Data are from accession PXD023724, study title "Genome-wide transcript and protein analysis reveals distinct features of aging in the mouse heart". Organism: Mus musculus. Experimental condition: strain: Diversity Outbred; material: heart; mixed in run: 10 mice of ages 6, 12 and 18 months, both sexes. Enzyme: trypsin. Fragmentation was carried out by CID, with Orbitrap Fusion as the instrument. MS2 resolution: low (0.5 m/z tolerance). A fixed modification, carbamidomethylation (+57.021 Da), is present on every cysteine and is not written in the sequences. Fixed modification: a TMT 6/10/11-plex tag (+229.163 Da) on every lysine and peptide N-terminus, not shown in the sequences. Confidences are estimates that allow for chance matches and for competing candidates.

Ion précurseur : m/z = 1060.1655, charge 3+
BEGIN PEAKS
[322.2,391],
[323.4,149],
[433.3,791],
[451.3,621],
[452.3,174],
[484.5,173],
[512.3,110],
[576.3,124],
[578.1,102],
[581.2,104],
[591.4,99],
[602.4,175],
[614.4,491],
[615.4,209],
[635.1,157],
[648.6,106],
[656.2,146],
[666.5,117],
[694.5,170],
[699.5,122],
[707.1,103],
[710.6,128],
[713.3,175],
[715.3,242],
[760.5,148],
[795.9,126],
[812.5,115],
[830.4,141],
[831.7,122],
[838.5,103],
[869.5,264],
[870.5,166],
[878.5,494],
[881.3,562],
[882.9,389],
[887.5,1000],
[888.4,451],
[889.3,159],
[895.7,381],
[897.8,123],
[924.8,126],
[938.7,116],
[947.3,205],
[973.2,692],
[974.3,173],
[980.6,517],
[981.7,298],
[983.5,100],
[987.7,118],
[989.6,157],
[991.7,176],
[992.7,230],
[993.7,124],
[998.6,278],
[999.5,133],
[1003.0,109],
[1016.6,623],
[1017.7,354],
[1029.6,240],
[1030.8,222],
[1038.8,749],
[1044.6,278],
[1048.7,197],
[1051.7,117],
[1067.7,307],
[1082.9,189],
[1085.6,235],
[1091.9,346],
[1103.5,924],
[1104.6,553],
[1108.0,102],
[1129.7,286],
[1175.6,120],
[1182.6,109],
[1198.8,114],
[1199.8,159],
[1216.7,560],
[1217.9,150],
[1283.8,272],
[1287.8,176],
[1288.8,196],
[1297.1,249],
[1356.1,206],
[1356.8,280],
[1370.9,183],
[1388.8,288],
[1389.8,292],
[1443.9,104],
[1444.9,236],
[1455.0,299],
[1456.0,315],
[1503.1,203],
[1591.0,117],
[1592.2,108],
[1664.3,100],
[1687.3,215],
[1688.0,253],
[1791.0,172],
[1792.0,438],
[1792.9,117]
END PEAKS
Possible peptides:
- CNYTIVSDNFFTVTALSEGDTYEFR (prob. 0.99)
Elemental formula: C139[13C]4H209N32[15N]O47S
Theoretical neutral mass: 3177.4804 Da
Explained intensity: 49%
Backbone bonds with an ion: 15 of 24
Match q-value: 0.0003
Species: Mus musculus
Neutral mass: 3177.475 Da
Order not shown by the fragments: C1-V6, N9-F10, F11-V13, T14-A15
Peak assignments: 887.5 y7+; 1103.5 y9+; 433.3 y3-H2O+; 1038.8 b16++; 973.2 b15-H2O++; 1016.6 y8+; 451.3 y3+; 1216.7 y10+; 1104.6 y9+ isotope; 980.6 b6+; 614.4 y4+; 888.4 y7+ isotope; 322.2 y2+; 895.7 b13++; 1017.7 y8+ isotope; 1067.7 b7+; 981.7 b6+ isotope; 1389.8 y12+ isotope; 1388.8 y12+; 869.5 y7-H2O+; 715.3 y5+; 1029.6 b16-H2O++; 615.4 y4+ isotope; 1503.1 b24++; 452.3 y3+ isotope; 1791.0 b13+; 1217.9 y10+ isotope; 830.4 y6+; 1182.6 b8+; 1443.9 b10+